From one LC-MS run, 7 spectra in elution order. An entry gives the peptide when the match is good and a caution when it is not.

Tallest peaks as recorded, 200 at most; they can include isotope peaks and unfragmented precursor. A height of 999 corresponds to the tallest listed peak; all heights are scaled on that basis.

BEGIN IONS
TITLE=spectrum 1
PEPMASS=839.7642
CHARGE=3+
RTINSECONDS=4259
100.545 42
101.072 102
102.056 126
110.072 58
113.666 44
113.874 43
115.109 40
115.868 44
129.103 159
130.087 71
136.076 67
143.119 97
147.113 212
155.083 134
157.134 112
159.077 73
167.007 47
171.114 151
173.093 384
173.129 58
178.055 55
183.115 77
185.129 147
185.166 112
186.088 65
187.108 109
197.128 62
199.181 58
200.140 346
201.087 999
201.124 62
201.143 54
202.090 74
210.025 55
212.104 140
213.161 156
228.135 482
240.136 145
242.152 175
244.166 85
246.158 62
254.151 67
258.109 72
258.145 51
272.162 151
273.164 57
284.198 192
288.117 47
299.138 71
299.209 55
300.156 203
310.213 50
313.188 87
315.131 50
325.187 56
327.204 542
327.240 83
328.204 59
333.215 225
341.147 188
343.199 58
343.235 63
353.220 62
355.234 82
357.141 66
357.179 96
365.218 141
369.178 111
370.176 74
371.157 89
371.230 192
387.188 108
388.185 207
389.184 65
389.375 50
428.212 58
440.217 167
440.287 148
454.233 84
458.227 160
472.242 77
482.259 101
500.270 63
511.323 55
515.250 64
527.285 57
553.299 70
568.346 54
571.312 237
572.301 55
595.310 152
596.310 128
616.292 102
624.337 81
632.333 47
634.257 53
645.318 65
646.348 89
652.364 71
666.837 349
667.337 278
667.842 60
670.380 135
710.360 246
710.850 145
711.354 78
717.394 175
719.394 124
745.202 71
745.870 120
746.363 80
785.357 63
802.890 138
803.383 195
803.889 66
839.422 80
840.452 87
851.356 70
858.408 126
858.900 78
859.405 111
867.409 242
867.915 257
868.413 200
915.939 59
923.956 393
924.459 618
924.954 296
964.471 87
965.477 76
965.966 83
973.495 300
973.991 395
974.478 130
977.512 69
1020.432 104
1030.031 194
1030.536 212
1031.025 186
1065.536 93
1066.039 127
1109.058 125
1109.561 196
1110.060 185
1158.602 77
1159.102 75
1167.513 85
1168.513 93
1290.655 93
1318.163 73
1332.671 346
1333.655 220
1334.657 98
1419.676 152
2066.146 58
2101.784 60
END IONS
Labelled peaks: 147.11 is y(1) +K, 333.22 is y(3) +SV, 719.39 is y(7), 1332.67 is y(13), 666.84 is y(13)²⁺, 1419.68 is y(14) +S, 710.36 is y(14)²⁺, 745.87 is y(15)²⁺ +A, 802.89 is y(16)²⁺ +N, 867.41 is y(17)²⁺ +E, 923.96 is y(18)²⁺ +L, 973.50 is y(19)²⁺ +V, 1030.03 is y(20)²⁺ +L, 1065.54 is y(21)²⁺ +A, 1109.06 is y(22)²⁺ +S, 1158.60 is y(23)²⁺ +V, 201.09 is b(2) +AE, 300.16 is b(3) +V, 387.19 is b(4) +S, 458.23 is b(5) +A, 571.31 is b(6) +L, 670.38 is b(7) +V, 129.10 is y(1)-H2O, 130.09 is y(1)-NH3, 858.41 is y(17)-H2O²⁺, 964.47 is y(19)-H2O²⁺, 369.18 is b(4)-H2O, 440.22 is b(5)-H2O, 553.30 is b(6)-H2O, 652.36 is b(7)-H2O, 173.09 is a(2), 272.16 is a(3), 143.12 is internal AV-CO, 157.13 is internal AL-CO, 159.08 is internal SA, 171.11 is internal AV, 185.13 is internal AL, 185.17 is internal LV-CO, 186.09 is internal NA, 187.11 is internal VS, 213.16 is internal LV, 240.14 is internal EK-H2O, 258.15 is internal EK, 284.20 is internal ALV, 288.12 is internal SEA, 315.13 is internal ENA, 357.14 is internal PSGD, 357.18 is internal LEN, 370.18 is internal NASP, 371.23 is internal VSAL, 428.21 is internal LENA, 102.06 is Imm-E, 202.09 is b(2)+i, 273.16 is a(3)+i, 667.34 is y(13)²⁺+i, 667.84 is y(13)²⁺+2i, 867.92 is y(17)²⁺+i, 868.41 is y(17)²⁺+2i, 924.46 is y(18)²⁺+i, 924.95 is y(18)²⁺+2i, 973.99 is y(19)²⁺+i, 1030.54 is y(20)²⁺+i, 1066.04 is y(21)²⁺+i, 1109.56 is y(22)²⁺+i, 1110.06 is y(22)²⁺+2i, 1159.10 is y(23)²⁺+i
Rank 1: AEVSALVLENASPSGDEKSEAVSVK with an M+1 precursor (prob. 0.99)
Modifications: none
Intensity explained: 57%

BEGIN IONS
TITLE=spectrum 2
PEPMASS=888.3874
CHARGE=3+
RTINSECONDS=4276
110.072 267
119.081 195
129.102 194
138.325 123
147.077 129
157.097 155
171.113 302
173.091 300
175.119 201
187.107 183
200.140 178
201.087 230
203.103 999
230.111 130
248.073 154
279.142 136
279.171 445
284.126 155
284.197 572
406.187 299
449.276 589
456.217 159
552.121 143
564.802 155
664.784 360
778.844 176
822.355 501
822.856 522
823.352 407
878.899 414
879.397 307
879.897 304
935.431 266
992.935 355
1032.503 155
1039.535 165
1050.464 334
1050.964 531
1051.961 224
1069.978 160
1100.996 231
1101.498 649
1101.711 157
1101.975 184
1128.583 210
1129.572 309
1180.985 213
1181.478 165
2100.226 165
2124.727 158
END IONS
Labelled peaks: 175.12 is y(1) +R, 406.19 is y(3) +AC(+57.02), 664.78 is y(11)²⁺, 778.84 is y(13)²⁺ +LD, 822.36 is y(14)²⁺ +S, 878.90 is y(15)²⁺ +L, 935.43 is y(16)²⁺ +L, 992.94 is y(17)²⁺ +D, 1050.46 is y(18)²⁺ +D, 1101.00 is y(19)²⁺ +T, 1180.99 is y(20)²⁺ +C(+57.02), 201.09 is b(2) +EA, 284.13 is b(3)-H2O, 173.09 is a(2), 822.86 is y(14)²⁺+i, 823.35 is y(14)²⁺+2i, 879.40 is y(15)²⁺+i, 879.90 is y(15)²⁺+2i, 1050.96 is y(18)²⁺+i, 1101.50 is y(19)²⁺+i, 1181.48 is y(20)²⁺+i
Rank 1: EATC(+57.02)TDDLLSLDSENRSYADAC(+57.02)R with an M+1 precursor (prob. 0.99)
Modifications: carbamidomethylation on C4 and carbamidomethylation on C22
Intensity explained: 49%

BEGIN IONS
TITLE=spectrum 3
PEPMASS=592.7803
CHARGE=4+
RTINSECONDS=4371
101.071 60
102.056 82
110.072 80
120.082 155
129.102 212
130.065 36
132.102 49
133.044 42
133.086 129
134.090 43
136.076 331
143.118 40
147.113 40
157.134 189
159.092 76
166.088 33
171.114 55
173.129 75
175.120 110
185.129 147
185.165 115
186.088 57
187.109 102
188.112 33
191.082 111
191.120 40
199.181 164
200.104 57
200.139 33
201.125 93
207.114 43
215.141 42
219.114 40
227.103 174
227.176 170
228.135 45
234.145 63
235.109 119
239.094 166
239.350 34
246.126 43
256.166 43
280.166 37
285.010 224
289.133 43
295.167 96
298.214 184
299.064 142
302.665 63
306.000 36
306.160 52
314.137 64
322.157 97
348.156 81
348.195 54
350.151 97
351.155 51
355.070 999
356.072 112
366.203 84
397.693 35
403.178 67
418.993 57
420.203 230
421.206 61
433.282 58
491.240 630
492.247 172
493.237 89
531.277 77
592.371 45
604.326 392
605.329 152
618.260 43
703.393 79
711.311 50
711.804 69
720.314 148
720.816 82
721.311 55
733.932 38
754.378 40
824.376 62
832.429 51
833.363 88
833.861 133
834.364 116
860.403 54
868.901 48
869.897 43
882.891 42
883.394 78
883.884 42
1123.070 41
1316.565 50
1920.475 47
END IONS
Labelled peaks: 175.12 is y(1) +R, 306.16 is y(2) +M, 420.20 is y(3) +N, 491.24 is y(4) +A, 246.13 is y(4)²⁺, 604.33 is y(5) +I, 302.67 is y(5)²⁺, 703.39 is y(6) +V, 832.43 is y(7) +E, 350.15 is b(2) +YW, 720.31 is b(12)²⁺, 833.36 is b(14)²⁺ +PE, 882.89 is b(15)²⁺ +V, 289.13 is y(2)-NH3, 403.18 is y(3)-NH3, 618.26 is b(10)-H2O²⁺, 711.31 is b(12)-H2O²⁺, 711.80 is b(12)-NH3²⁺, 322.16 is a(2), 314.14 is internal SPE, 102.06 is Imm-E, 110.07 is Imm-H, 136.08 is Imm-Y, 159.09 is Imm-W, 351.16 is b(2)+i, 421.21 is y(3)+i, 492.25 is y(4)+i, 605.33 is y(5)+i, 720.82 is b(12)²⁺+i, 721.31 is b(12)²⁺+2i, 833.86 is b(14)²⁺+i, 834.36 is b(14)²⁺+2i, 883.39 is b(15)²⁺+i
Rank 1: YWDDKYGTHSVSPEVIANMR (prob. 0.90)
Modifications: none
Mass error: -1.4 ppm
Intensity explained: 40%

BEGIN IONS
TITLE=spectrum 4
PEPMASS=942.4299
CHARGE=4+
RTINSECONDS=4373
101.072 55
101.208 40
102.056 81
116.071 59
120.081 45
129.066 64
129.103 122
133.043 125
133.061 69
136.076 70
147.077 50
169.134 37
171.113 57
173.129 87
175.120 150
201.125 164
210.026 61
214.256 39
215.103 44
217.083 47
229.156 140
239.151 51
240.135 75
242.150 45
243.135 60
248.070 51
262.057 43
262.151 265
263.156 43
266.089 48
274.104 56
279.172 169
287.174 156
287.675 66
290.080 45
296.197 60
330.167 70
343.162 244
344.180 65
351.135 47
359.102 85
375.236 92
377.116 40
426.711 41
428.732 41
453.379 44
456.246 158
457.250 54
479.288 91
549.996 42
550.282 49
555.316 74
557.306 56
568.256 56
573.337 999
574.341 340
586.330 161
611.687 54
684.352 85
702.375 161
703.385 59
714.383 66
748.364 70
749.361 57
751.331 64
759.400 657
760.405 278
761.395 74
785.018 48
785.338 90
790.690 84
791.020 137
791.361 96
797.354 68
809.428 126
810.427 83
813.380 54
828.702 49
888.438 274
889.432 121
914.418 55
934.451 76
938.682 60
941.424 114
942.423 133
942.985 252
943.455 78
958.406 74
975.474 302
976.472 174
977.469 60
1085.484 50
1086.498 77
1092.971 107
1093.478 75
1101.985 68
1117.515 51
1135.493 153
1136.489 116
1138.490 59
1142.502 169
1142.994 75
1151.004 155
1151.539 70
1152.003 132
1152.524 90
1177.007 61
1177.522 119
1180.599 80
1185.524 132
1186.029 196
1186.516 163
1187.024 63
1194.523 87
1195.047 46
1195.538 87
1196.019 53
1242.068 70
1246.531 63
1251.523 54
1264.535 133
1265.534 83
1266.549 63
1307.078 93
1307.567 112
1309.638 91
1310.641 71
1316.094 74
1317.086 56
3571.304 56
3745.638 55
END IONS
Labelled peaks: 175.12 is y(1) +R, 262.15 is y(2) +S, 375.24 is y(3) +I, 573.34 is y(5) +PT, 287.17 is y(5)²⁺, 702.38 is y(6) +E, 759.40 is y(7) +G, 888.44 is y(8) +E, 975.47 is y(9) +S, 1135.49 is y(10) +C(+57.02), 568.26 is y(10)²⁺, 1264.54 is y(11) +E, 958.41 is b(9), 751.33 is b(14)²⁺, 1151.00 is b(21)²⁺, 1194.52 is b(22)²⁺ +S, 555.32 is y(5)-H2O, 1117.52 is y(10)-H2O, 1246.53 is y(11)-H2O, 239.15 is b(2)-H2O, 240.14 is b(2)-NH3, 120.08 is b(2)-H2O²⁺, 1092.97 is b(20)-NH3²⁺, 1142.50 is b(21)-NH3²⁺, 1185.52 is b(22)-H2O²⁺, 1242.07 is b(23)-H2O²⁺, 1307.08 is b(24)-NH3²⁺, 101.07 is a(1), 173.13 is internal SI-CO, 201.13 is internal SI, 217.08 is internal ES, 243.14 is internal IE, 248.07 is internal C(+57.02)S, 274.10 is internal SEG, 290.08 is internal EC(+57.02), 330.17 is internal ESI, 359.10 is internal EC(+57.02)S-H2O, 377.12 is internal EC(+57.02)S, 102.06 is Imm-E, 133.04 is Imm-C(cam), 263.16 is y(2)+i, 287.68 is y(5)²⁺+i, 574.34 is y(5)+i, 760.41 is y(7)+i, 976.47 is y(9)+i, 977.47 is y(9)+2i, 1093.48 is b(20)-NH3²⁺+i, 1136.49 is y(10)+i, 1186.03 is b(22)-H2O²⁺+i, 1265.53 is y(11)+i, 1266.55 is y(11)+2i
Rank 1: QKGPDESTDPVSMESIRDDNVSIEC(+57.02)SEGEPTISR with an M+2 precursor (prob. 0.80) / QKGPDESTDPVSMESIRDDN(+0.98)VSIEC(+57.02)SEGEPTISR with an M+1 precursor (prob. 0.10)
The 1 Da shift has two readings: isotope or deamidation.

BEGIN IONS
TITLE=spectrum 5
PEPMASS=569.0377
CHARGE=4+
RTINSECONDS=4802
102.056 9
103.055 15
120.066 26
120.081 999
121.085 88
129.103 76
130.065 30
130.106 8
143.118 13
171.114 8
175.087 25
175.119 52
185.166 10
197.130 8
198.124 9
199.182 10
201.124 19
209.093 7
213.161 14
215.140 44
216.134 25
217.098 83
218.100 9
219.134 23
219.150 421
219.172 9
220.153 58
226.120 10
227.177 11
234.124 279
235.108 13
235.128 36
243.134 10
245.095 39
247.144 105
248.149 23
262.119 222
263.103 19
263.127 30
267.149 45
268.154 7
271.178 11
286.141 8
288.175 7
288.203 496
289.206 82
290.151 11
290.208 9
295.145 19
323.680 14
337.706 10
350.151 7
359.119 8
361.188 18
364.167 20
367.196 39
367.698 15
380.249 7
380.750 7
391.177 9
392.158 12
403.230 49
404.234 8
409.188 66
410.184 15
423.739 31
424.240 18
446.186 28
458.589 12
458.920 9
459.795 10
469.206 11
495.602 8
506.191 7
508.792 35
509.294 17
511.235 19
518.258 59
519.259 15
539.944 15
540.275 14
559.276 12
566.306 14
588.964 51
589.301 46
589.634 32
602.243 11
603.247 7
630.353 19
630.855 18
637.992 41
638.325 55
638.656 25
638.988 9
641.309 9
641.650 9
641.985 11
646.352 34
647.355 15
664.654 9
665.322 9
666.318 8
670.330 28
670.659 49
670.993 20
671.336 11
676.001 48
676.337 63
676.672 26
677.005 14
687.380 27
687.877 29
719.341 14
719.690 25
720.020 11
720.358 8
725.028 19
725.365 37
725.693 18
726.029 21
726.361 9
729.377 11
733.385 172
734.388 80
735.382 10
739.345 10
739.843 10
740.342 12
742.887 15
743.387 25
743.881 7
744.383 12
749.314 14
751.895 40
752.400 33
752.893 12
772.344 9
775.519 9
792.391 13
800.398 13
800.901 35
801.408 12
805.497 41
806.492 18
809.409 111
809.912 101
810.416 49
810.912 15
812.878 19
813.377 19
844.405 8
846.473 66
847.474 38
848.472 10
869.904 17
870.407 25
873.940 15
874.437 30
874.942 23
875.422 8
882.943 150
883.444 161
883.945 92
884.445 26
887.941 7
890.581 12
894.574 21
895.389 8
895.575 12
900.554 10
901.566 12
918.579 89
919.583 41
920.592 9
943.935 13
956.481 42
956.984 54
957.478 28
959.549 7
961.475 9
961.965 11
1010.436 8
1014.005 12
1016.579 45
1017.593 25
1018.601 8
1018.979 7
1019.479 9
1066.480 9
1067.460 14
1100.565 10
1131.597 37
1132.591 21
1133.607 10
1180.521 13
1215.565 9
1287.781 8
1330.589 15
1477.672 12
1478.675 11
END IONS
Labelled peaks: 175.12 is y(1) +R, 288.20 is y(2) +L, 403.23 is y(3) +D, 518.26 is y(4) +D, 646.35 is y(5) +K, 323.68 is y(5)²⁺, 733.39 is y(6) +S, 367.20 is y(6)²⁺, 846.47 is y(7) +I, 423.74 is y(7)²⁺, 959.55 is y(8) +L, 1016.58 is y(9) +G, 508.79 is y(9)²⁺, 1131.60 is y(10) +D, 566.31 is y(10)²⁺, 630.35 is y(11)²⁺ +K, 687.38 is y(12)²⁺ +N, 458.59 is y(12)³⁺, 751.90 is y(13)²⁺ +E, 809.41 is y(14)²⁺ +D, 539.94 is y(14)³⁺, 882.94 is y(15)²⁺ +F, 588.96 is y(15)³⁺, 956.48 is y(16)²⁺ +F, 637.99 is y(16)³⁺, 676.00 is y(17)³⁺ +N, 725.03 is y(18)³⁺ +F, 247.14 is b(2) +VF, 361.19 is b(3) +N, 271.18 is y(2)-NH3, 742.89 is y(13)-H2O²⁺, 743.39 is y(13)-NH3²⁺, 800.40 is y(14)-H2O²⁺, 800.90 is y(14)-NH3²⁺, 873.94 is y(15)-H2O²⁺, 874.44 is y(15)-NH3²⁺, 219.15 is a(2), 143.12 is internal GL-CO, 171.11 is internal GL, 198.12 is internal SK-H2O, 199.18 is internal LI-CO, 201.12 is internal IS, 216.13 is internal SK, 227.18 is internal LI, 234.12 is internal FN-CO, 235.11 is internal FD-CO, 262.12 is internal FN, 263.10 is internal FD, 267.15 is internal FF-CO, 286.14 is internal DGL, 295.15 is internal FF, 359.12 is internal DEN, 409.19 is internal FNF, 446.19 is internal SKDD, 506.19 is internal FDEN, 102.06 is Imm-E, 120.08 is Imm-F, 121.09 is Imm-F+i, 220.15 is a(2)+i, 235.13 is internal FN-CO+i, 248.15 is b(2)+i, 268.15 is internal FF-CO+i, 289.21 is y(2)+i, 290.21 is y(2)+2i, 367.70 is y(6)²⁺+i, 404.23 is y(3)+i, 424.24 is y(7)²⁺+i, 458.92 is y(12)³⁺+i, 509.29 is y(9)²⁺+i, 519.26 is y(4)+i, 540.28 is y(14)³⁺+i, 589.30 is y(15)³⁺+i, 589.63 is y(15)³⁺+2i, 630.86 is y(11)²⁺+i, 638.33 is y(16)³⁺+i, 638.66 is y(16)³⁺+2i, 638.99 is y(16)³⁺+3i, 647.36 is y(5)+i, 676.34 is y(17)³⁺+i, 676.67 is y(17)³⁺+2i, 677.01 is y(17)³⁺+3i, 687.88 is y(12)²⁺+i, 725.37 is y(18)³⁺+i, 725.69 is y(18)³⁺+2i, 726.03 is y(18)³⁺+3i, 734.39 is y(6)+i, 752.40 is y(13)²⁺+i, 801.41 is y(14)-NH3²⁺+i, 809.91 is y(14)²⁺+i, 810.42 is y(14)²⁺+2i, 810.91 is y(14)²⁺+3i, 847.47 is y(7)+i, 848.47 is y(7)+2i, 874.94 is y(15)-NH3²⁺+i, 883.44 is y(15)²⁺+i, 883.95 is y(15)²⁺+2i, 884.45 is y(15)²⁺+3i, 956.98 is y(16)²⁺+i, 957.48 is y(16)²⁺+2i, 1132.59 is y(10)+i
Rank 1: VFNFFDENKDGLISKDDLR with an M+1 precursor (prob. 0.99)
Modifications: none
Intensity explained: 78%

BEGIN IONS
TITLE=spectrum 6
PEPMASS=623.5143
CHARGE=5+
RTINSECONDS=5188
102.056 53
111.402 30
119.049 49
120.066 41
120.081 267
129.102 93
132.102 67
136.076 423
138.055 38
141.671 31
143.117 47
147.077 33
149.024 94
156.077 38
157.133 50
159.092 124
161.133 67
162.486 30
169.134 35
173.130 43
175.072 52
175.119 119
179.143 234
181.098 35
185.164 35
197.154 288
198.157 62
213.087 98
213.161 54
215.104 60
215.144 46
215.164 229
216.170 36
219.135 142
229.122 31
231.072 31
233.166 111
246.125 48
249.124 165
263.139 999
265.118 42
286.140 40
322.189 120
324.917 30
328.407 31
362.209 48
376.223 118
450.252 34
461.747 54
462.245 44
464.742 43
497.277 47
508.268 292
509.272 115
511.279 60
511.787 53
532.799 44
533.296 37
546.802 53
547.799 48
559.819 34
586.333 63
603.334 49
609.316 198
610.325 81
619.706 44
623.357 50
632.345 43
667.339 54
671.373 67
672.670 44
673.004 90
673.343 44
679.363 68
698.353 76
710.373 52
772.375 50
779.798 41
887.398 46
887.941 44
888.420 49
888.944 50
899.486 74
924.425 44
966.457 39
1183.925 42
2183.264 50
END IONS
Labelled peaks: 175.12 is y(1) +R, 322.19 is y(2) +F, 508.27 is y(3) +W, 609.32 is y(4) +T, 772.38 is y(5) +Y, 887.40 is y(6) +D, 679.36 is b(5), 461.75 is b(7)²⁺ +KD, 511.28 is b(8)²⁺ +V, 546.80 is b(9)²⁺ +A, 603.33 is b(10)²⁺ +I, 672.67 is b(18)³⁺, 710.37 is b(19)³⁺ +L, 246.13 is y(3)-NH3²⁺, 966.46 is y(7)-H2O, 619.71 is precursor-H2O⁵⁺, 286.14 is internal DVA, 102.06 is Imm-E, 120.08 is Imm-F, 136.08 is Imm-Y, 159.09 is Imm-W, 462.25 is b(7)²⁺+i, 509.27 is y(3)+i, 610.33 is y(4)+i, 673.00 is b(18)³⁺+i, 673.34 is b(18)³⁺+2i
Rank 1: RFIFDKDVAIAAM(+15.99)GPTHELPDYTWFR with an M+1 precursor (prob. 0.99)
Modifications: oxidation on M13
Intensity explained: 35%

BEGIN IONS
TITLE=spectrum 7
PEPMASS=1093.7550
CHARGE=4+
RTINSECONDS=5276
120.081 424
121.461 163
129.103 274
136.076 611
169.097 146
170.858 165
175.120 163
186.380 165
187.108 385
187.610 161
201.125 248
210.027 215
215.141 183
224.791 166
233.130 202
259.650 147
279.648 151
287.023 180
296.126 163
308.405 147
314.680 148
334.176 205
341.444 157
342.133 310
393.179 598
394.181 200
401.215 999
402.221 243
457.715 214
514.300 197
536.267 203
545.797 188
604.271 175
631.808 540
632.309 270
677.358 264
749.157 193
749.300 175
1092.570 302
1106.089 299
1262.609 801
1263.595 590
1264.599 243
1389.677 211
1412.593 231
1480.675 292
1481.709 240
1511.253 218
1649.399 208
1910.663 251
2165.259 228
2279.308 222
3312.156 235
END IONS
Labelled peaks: 175.12 is y(1) +R, 401.22 is y(3) +PE, 514.30 is y(4) +I, 677.36 is y(5) +Y, 1262.61 is y(10), 631.81 is y(10)²⁺, 334.18 is internal SVF, 120.08 is Imm-F, 136.08 is Imm-Y, 402.22 is y(3)+i, 632.31 is y(10)²⁺+i
Rank 1: TAVNMESEISTDQQNAGNVEKDSANASVFAPEDLMYIPER with an M+1 precursor (prob. 0.15) / TAVNMESEISTDQQNAGNVEKDSAN(+0.98)ASVFAPEDLMYIPER (prob. 0.10) / TAVNMESEISTDQQN(+0.98)AGNVEKDSANASVFAPEDLMYIPER (prob. 0.10) / TAVNMESEISTDQQNAGN(+0.98)VEKDSANASVFAPEDLMYIPER (prob. 0.10)
The 1 Da shift has two readings: isotope or deamidation.

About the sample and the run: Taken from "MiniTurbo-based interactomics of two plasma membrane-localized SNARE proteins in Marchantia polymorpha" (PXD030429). Source organism: Marchantia polymorpha. Streptavidin or Myc-Trap pulldown, on-bead trypsin digestion, stage-tip desalting; nanoLC C18 (EASY-nLC) coupled to Q Exactive (Plus), DDA Top10/Top15 HCD. Enzyme used for proteolysis: trypsin. Measured on Q Exactive (HCD).